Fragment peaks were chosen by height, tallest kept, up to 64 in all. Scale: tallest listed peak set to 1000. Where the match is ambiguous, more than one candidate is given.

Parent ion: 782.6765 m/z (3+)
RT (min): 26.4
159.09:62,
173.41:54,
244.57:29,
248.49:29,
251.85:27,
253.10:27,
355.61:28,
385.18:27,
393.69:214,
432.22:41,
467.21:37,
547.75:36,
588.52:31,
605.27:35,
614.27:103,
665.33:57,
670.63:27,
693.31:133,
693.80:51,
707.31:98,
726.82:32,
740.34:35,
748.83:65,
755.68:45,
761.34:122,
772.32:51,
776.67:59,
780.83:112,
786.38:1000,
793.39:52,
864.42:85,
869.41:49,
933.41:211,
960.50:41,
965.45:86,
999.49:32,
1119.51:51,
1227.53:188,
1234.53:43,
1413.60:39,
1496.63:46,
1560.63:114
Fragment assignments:
159.09 → imm. W
385.18 → y6-NH3++
393.69 → y6++
432.22 → y3+
467.21 → y7++
547.75 → b11-H2O++
605.27 → b12-H2O++
614.27 → b12++
665.33 → b6+
707.31 → b13++
761.34 → precursor-CH4SO+++
776.67 → precursor-H2O+++
780.83 → b14++
786.38 → y6+
793.39 → b8+
864.42 → b9+
869.41 → y7-CH4SO+
933.41 → y7+
965.45 → b10+
1227.53 → b12+
1234.53 → y9+
1413.60 → b13+
1560.63 → b14+
Top hit: IGEVHEGAATM[Oxidation]DWM[Oxidation]PQEQER (prob. 90%)
Modifications: oxidation on M11 and oxidation on M14 | Calculated monoisotopic mass: 2345.0052 Da | Precursor mass error: +1.0 ppm | Intensity explained: 77% | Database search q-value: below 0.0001 | Protein: Elongation factor G (fusA2, A0A0D8FXL9) | Precursor neutral mass: 2345.008 Da

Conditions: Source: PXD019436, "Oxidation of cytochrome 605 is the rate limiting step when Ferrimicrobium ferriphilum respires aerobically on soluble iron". Sampled organism(s): Ferrimicrobium acidiphilum DSM 19497. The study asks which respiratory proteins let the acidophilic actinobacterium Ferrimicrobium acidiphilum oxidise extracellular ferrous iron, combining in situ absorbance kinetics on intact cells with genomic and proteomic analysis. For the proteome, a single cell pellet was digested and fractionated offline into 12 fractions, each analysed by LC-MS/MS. Experimental condition: strain: DSM 19497; material: cells. Digest: trypsin. The measurements used Orbitrap Fusion as the mass spectrometer and HCD for fragmentation.